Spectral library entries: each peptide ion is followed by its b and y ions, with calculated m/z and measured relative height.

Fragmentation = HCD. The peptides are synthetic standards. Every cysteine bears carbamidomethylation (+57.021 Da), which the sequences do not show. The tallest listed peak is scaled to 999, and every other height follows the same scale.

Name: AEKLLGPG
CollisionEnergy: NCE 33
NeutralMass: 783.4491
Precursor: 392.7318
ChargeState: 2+
x: [173.092, 201.087, 230.114, 329.182, 343.198, 442.266, 555.350, 584.377, 612.372, 713.419]
RelativeIntensity: [999, 90, 280, 30, 50, 120, 40, 300, 120, 60]
ion: ["y2+", "b2+", "y3+", "b3+", "y4+", "b4+", "b5+", "y6+", "b6+", "y7+"]

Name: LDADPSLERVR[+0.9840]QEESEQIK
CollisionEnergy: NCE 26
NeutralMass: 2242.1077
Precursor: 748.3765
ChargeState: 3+
x: [147.113, 229.118, 260.197, 300.155, 415.182, 574.283, 604.330, 701.868, 712.351, 733.373, 766.389, 822.931, 862.415, 866.447, 914.974, 972.487, 990.474, 1008.006, 1049.008, 1065.519]
RelativeIntensity: [20, 350, 10, 90, 310, 10, 20, 30, 30, 40, 40, 30, 10, 70, 999, 180, 30, 320, 10, 150]
ion: ["y1+", "b2+", "y2+", "b3+", "b4+", "y9++", "y5+", "y11++", "b7+", "y6+", "y12++", "y13++", "y7+", "y14++", "y15++", "y16++", "y8+", "y17++", "b18++", "y18++"]

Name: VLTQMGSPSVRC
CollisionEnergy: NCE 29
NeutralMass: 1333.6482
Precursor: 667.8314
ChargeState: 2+
x: [213.160, 314.207, 335.150, 573.307, 618.303, 705.335, 762.356, 893.397, 1021.455, 1122.503]
RelativeIntensity: [350, 70, 60, 40, 509, 180, 999, 729, 210, 300]
ion: ["b2+", "b3+", "y2+", "b5+", "y5+", "y6+", "y7+", "y8+", "y9+", "y10+"]

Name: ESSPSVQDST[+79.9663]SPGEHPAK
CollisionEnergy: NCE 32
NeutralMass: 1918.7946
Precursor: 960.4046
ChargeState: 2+
x: [147.113, 304.114, 315.203, 452.262, 587.267, 638.326, 735.378, 808.851, 822.410, 852.367, 1090.456, 1205.483, 1333.542]
RelativeIntensity: [50, 90, 719, 380, 100, 100, 939, 999, 629, 270, 260, 450, 110]
ion: ["y1+", "b3+", "y3+", "y4+", "b6+", "y6+", "y7+", "y15++", "y8+", "y16++", "y10+", "y11+", "y12+"]

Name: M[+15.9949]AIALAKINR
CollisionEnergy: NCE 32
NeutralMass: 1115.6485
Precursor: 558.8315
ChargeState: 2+
x: [175.119, 219.080, 289.162, 301.193, 332.164, 357.735, 393.253, 402.246, 403.201, 449.795, 516.285, 530.341, 587.322, 601.378, 714.462, 785.499, 828.501, 898.583, 969.620]
RelativeIntensity: [130, 390, 60, 10, 509, 50, 120, 100, 160, 190, 20, 180, 20, 460, 410, 999, 10, 330, 90]
ion: ["y1+", "b2+", "y2+", "y5++", "b3+", "y6++", "y7++", "y3+", "b4+", "y8++", "b5+", "y4+", "b6+", "y5+", "y6+", "y7+", "b8+", "y8+", "y9+"]

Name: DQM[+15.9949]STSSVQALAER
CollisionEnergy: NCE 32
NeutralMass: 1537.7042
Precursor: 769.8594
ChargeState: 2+
x: [175.119, 244.093, 304.162, 375.199, 391.128, 478.160, 488.283, 559.320, 579.208, 648.317, 666.240, 687.378, 786.447, 873.479, 960.511, 1061.559, 1148.591, 1295.626]
RelativeIntensity: [310, 889, 210, 639, 490, 90, 300, 460, 30, 10, 10, 639, 360, 569, 999, 529, 819, 130]
ion: ["y1+", "b2+", "y2+", "y3+", "b3+", "b4+", "y4+", "y5+", "b5+", "y12++", "b6+", "y6+", "y7+", "y8+", "y9+", "y10+", "y11+", "y12+"]

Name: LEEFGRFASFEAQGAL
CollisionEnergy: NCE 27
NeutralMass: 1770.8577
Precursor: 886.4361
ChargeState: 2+
x: [132.102, 203.139, 243.134, 260.160, 372.177, 388.219, 459.256, 519.245, 576.266, 588.299, 592.790, 657.312, 692.830, 732.367, 735.367, 756.859, 785.370, 820.889, 822.399, 879.436, 950.473, 1037.505, 1184.573, 1196.606, 1253.627, 1313.616, 1384.653, 1400.696, 1512.712, 1529.738, 1569.733, 1640.770]
RelativeIntensity: [290, 160, 529, 160, 270, 300, 180, 90, 20, 60, 80, 500, 310, 150, 40, 270, 999, 140, 30, 130, 639, 340, 509, 30, 110, 829, 759, 90, 330, 70, 80, 40]
ion: ["y1+", "y2+", "b2+", "y3+", "b3+", "y4+", "y5+", "b4+", "b5+", "y6+", "b10++", "b11++", "b12++", "b6+", "y7+", "b13++", "b14++", "b15++", "y8+", "b7+", "b8+", "b9+", "b10+", "y11+", "y12+", "b11+", "b12+", "y13+", "b13+", "y14+", "b14+", "b15+"]

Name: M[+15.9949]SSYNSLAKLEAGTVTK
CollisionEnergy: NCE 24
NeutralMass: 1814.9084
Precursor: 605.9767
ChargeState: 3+
x: [147.113, 235.075, 248.160, 322.107, 409.735, 473.782, 509.301, 556.276, 565.843, 576.335, 609.359, 620.798, 666.380, 705.378, 747.912, 791.428, 818.462, 834.944, 870.366, 946.557, 1017.594]
RelativeIntensity: [87, 434, 109, 43, 43, 130, 174, 43, 130, 261, 261, 43, 369, 217, 500, 999, 217, 586, 43, 43, 43]
ion: ["y1+", "b2+", "y2+", "b3+", "y8++", "y9++", "y10++", "b10++", "y11++", "y6+", "y12++", "b11++", "y13++", "y7+", "y14++", "y15++", "y8+", "y16++", "b8+", "y9+", "y10+"]

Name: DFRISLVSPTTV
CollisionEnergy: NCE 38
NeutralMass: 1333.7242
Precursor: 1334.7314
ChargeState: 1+
x: [219.134, 263.103, 417.234, 419.204, 504.266, 532.288, 619.320, 732.404, 831.472, 918.504, 1072.636, 1116.605, 1217.652, 1219.704]
RelativeIntensity: [158, 526, 368, 565, 210, 79, 118, 171, 131, 118, 53, 53, 145, 999]
ion: ["y2+", "b2+", "y4+", "b3+", "y5+", "b4+", "b5+", "b6+", "b7+", "b8+", "y10+", "b10+", "b11+", "y11+"]

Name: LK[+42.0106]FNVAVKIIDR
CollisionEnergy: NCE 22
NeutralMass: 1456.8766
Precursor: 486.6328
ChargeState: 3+
x: [175.119, 284.197, 322.708, 358.211, 403.230, 407.761, 431.265, 514.317, 516.314, 528.334, 587.851, 642.390, 644.409, 672.904, 715.414, 743.477, 814.482]
RelativeIntensity: [30, 200, 30, 10, 20, 20, 10, 50, 60, 10, 999, 40, 60, 230, 30, 30, 30]
ion: ["y1+", "b2+", "y5++", "b6++", "y3+", "y7++", "b3+", "y9++", "y4+", "b9++", "y10++", "b11++", "y5+", "y11++", "b6+", "y6+", "b7+"]

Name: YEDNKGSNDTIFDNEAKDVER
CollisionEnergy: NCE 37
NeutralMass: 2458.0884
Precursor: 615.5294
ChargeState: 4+
x: [175.119, 293.113, 304.162, 323.680, 359.198, 403.230, 408.140, 423.719, 480.741, 512.204, 518.257, 522.183, 538.254, 562.728, 611.789, 619.270, 646.352, 646.645, 650.278, 668.331, 684.659, 707.299, 717.389, 718.854, 723.001, 766.016, 776.368, 794.332, 833.389, 846.432, 876.905, 905.416, 960.474, 969.464, 1023.401, 1075.501, 1124.449, 1222.570, 1335.654, 1436.702]
RelativeIntensity: [588, 367, 176, 88, 162, 823, 73, 59, 455, 73, 999, 44, 441, 29, 999, 15, 602, 73, 44, 250, 29, 29, 881, 118, 15, 15, 73, 44, 44, 264, 44, 147, 426, 44, 59, 485, 29, 573, 59, 15]
ion: ["y1+", "b2+", "y2+", "y5++", "y6++", "y3+", "b3+", "y7++", "y8++", "b9++", "y4+", "b4+", "y9++", "b10++", "y10++", "b11++", "y5+", "y17+++", "b5+", "y11++", "y18+++", "b6+", "y6+", "y12++", "y19+++", "y20+++", "y13++", "b7+", "y14++", "y7+", "y15++", "y16++", "y8+", "y17++", "b9+", "y9+", "b10+", "y10+", "y11+", "y12+"]